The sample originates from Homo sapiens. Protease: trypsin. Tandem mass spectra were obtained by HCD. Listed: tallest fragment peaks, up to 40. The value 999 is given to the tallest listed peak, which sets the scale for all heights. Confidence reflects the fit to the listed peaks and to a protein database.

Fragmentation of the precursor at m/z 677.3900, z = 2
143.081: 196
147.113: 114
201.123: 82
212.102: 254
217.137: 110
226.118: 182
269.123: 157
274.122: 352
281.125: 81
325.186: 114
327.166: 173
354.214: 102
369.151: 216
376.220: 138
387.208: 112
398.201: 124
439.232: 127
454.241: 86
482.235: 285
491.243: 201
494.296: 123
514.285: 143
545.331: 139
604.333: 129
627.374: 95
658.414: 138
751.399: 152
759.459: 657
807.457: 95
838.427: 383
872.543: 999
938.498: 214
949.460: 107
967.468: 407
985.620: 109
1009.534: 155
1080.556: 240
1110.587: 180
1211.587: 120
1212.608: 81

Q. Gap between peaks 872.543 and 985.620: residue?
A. Taking the difference yields 113.077, in agreement with leucine or isoleucine (L/I), residue mass 113.084.

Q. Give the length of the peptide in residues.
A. Number of residues: 13.

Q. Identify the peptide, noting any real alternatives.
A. (carb)-GGPNIITLADIVK, 0.99

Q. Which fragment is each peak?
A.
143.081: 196 [?]
147.113: 114 [y(1)]
201.123: 82 [?]
212.102: 254 [?]
217.137: 110 [?]
226.118: 182 [?]
269.123: 157 [internal GPN]
274.122: 352 [?]
281.125: 81 [?]
325.186: 114 [internal PNI]
327.166: 173 [?]
354.214: 102 [?]
369.151: 216 [b(4)]
376.220: 138 [?]
387.208: 112 [?]
398.201: 124 [?]
439.232: 127 [?]
454.241: 86 [a(5)]
482.235: 285 [b(5)]
491.243: 201 [?]
494.296: 123 [?]
514.285: 143 [?]
545.331: 139 [y(5)]
604.333: 129 [?]
627.374: 95 [y(12)++]
658.414: 138 [y(6)]
751.399: 152 [?]
759.459: 657 [y(7)]
807.457: 95 [?]
838.427: 383 [?]
872.543: 999 [y(8)]
938.498: 214 [?]
949.460: 107 [?]
967.468: 407 [?]
985.620: 109 [y(9)]
1009.534: 155 [?]
1080.556: 240 [?]
1110.587: 180 [?]
1211.587: 120 [?]
1212.608: 81 [?]